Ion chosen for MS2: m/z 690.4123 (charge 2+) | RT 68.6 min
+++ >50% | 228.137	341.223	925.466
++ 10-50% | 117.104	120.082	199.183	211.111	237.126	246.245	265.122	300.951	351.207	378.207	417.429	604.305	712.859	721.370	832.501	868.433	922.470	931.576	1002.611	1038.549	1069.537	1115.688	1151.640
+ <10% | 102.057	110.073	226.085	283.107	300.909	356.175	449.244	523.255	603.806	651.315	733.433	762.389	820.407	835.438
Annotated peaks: 733.433 y7, 832.501 y8 +V, 931.576 y9 +V, 1002.611 y10 +A, 1115.688 y11 +L, 265.122 b2 +TY, 378.207 b3 +L, 449.244 b4 +A, 237.126 a2
Candidate: TYLAVVMAISALK
Estimated confidence: moderate, 75%
Lower-ranked matches: TYLAVVMAIASLK, very low, 10%

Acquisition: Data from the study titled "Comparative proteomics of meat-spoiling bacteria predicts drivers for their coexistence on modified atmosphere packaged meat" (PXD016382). The sample: material: bacterial cells; medium: meat simulation medium; time: exponential growth phase. Digestion protease: trypsin. Measured on Q Exactive HF-X (HCD).